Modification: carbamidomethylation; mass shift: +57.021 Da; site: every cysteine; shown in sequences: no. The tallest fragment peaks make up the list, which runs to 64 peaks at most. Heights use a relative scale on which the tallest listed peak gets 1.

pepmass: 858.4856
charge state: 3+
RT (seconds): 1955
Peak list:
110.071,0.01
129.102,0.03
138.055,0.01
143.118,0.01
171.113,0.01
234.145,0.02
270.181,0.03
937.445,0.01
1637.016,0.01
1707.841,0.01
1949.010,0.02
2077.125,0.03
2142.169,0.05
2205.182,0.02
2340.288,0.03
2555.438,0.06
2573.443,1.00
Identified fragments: y2 +SK = 234.145, y9 = 937.445, y18 = 1949.010, y19 +K = 2077.125, y20 +K = 2205.182, b2 +AV = 171.113, b3 +V = 270.181, b15 = 1637.016, b20 = 2142.169, b22 +VV = 2340.288, y1-H2O = 129.102, a2 = 143.118, prec = 2573.443
Candidate peptides:
  AVVVKKIETRDGKLVSESSDVVSK - fairly high, 90%
Monoisotopic mass: 2572.4436 Da
Bonds covered: 8 of 23
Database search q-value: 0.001
From protein: Keratin, type II cytoskeletal 8 (Krt8, P11679)

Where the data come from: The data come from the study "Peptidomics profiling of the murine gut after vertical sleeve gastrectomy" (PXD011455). organism=Mus musculus. Recorded for this sample: extract: 80% acetonitrile supernatant, HLB solid phase extraction, reduced and alkylated peptides. Digestion: none; peptides measured without protease treatment. Acquisition was done on Q Exactive.